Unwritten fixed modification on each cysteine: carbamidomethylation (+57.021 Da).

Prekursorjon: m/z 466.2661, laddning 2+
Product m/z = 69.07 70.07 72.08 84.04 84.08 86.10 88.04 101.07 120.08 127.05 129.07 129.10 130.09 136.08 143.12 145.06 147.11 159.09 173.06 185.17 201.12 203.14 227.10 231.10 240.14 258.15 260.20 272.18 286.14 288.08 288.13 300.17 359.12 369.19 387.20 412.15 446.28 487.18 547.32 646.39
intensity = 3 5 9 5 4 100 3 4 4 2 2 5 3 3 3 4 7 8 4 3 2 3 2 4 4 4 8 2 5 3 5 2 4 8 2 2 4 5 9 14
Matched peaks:
147.11 → y(1)
260.20 → y(2)
446.28 → y(3)
547.32 → y(4)
646.39 → y(5)
173.06 → b(2)
286.14 → b(3)
129.10 → y(1)-18
130.09 → y(1)-17
88.04 → a(1)
145.06 → a(2)
258.15 → a(3)
201.12 → internal VT
272.18 → internal WL-28
288.13 → internal TW
300.17 → internal WL
369.19 → internal VTW-18
387.20 → internal VTW
72.08 → imm V
84.08 → imm K-17
86.10 → imm L/I
159.09 → imm W
Potential peptides: {"DGIVTWLK": "almost certain"}
Modified residues: none
Chemical formula: C44H70N10O12
Calculated mass: 930.5175 Da
Mass error: +0.2 ppm
Cleavages seen: 6 of 7
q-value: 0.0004
Measured neutral mass: 930.518 Da
Residues whose order the peaks leave open: D1-G2

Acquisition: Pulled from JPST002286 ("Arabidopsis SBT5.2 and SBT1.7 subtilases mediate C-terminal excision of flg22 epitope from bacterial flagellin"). Sample details: organism: Arabidopsis thaliana; strain: Columbia; material: submerged culture medium; genotype: wild type; medium: B5 liquid medium with 1% sucrose; extract: Lys-C/trypsin digest. The digesting enzyme was trypsin. Instrument: Q Exactive, HCD.